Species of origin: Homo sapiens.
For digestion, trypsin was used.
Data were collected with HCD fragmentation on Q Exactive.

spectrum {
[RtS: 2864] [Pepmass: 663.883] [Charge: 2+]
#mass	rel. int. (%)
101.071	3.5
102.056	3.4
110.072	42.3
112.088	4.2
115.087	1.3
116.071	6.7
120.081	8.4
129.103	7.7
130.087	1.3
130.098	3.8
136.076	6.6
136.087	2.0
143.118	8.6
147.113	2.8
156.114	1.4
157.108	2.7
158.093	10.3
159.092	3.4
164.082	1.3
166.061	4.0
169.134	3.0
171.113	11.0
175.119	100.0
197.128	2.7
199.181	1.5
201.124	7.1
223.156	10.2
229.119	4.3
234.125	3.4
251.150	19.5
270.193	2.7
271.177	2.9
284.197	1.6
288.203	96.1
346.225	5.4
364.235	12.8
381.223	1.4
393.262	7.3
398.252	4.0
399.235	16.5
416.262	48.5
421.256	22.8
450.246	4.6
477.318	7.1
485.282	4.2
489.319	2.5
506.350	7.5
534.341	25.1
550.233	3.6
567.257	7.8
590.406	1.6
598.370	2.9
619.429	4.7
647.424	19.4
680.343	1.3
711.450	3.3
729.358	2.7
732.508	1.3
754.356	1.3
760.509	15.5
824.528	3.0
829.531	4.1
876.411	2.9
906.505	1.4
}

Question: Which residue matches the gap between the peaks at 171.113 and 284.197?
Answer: The residue mass of leucine or isoleucine (L/I) is 113.084, which matches the gap of 113.084.

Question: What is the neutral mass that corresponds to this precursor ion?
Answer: 1325.751 Da = 2 × (m/z − 1.00728).

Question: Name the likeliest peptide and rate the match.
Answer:
#1 AVIHLLLC(triox)QLR (prob. 0.90)

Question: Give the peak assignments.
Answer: y1 175.119, y2 288.203, y3 416.262, y4 567.257, y5 680.343, y7 906.505, b2 171.113, b3 284.197, b4 421.256, b5 534.341, b6 647.424, b7 760.509, y1-H2O 157.108, y1-NH3 158.093, y2-H2O 270.193, y2-NH3 271.177, y3-H2O 398.252, y3-NH3 399.235, y4-NH3 550.233, a2 143.118, a4 393.262, a6 619.429, internal IH-CO 223.156, internal IH 251.150, internal IHL 364.235, internal IHLL 477.318, imm. Q 101.071, imm. H 110.072, imm. R-NH3 112.088

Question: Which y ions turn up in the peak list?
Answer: y1, y2, y3, y4, y5 and y7.

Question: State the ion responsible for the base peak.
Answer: You are looking at y1 at m/z 175.119, which corresponds to the last residue (R), charge 1+.

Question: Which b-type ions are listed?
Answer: b2, b3, b4, b5, b6 and b7.

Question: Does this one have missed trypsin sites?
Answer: No site was missed.